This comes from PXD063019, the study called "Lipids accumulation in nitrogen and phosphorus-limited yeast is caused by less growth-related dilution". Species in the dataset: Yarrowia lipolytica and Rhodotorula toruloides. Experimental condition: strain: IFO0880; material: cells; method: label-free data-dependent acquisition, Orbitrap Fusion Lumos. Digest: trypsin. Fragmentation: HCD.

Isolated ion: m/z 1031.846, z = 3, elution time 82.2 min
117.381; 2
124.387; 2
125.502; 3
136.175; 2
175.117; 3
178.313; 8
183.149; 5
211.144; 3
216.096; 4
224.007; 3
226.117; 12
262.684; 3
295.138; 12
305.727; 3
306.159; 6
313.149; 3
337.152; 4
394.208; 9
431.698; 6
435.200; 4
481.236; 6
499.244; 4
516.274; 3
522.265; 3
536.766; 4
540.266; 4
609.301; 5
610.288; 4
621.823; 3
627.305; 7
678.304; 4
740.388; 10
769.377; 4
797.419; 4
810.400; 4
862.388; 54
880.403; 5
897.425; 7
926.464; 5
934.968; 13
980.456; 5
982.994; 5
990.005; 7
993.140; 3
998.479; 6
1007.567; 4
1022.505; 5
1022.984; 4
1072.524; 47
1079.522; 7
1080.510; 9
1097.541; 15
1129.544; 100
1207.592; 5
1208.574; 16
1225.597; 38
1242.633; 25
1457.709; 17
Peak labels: 175.117 -> y(1)+ +R, 306.159 -> y(2)+ +M, 435.200 -> y(3)+ +E, 678.304 -> y(5)+ +GW, 862.388 -> y(7)+ +PS, 431.698 -> y(7)++, 1072.524 -> y(9)+ +PL, 536.766 -> y(9)++, 1129.544 -> y(10)+ +G, 1242.633 -> y(11)+ +L, 621.823 -> y(11)++, 1457.709 -> y(13)+ +SQ, 934.968 -> y(17)++, 897.425 -> b(9)+, 998.479 -> b(10)+ +T, 1097.541 -> b(11)+ +V, 1225.597 -> b(12)+ +Q, 926.464 -> y(17)-NH3++, 990.005 -> y(18)-H2O++, 880.403 -> b(9)-NH3+, 980.456 -> b(10)-H2O+, 1079.522 -> b(11)-H2O+, 1080.510 -> b(11)-NH3+, 1207.592 -> b(12)-H2O+, 1208.574 -> b(12)-NH3+, 183.149 -> int. PL-CO, 211.144 -> int. PL, 216.096 -> int. QS, 226.117 -> int. QP, 295.138 -> int. PQS-H2O, 313.149 -> int. PQS, 627.305 -> int. PQSVSQ
Shortlist:
1. VMGPNGNNLTVQPQSVSQLGPLPSGWEMR (probable)
Explained intensity: 81%
Backbone bonds with an ion: 13 of 28
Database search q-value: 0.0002
Neutral mass: 3092.516 Da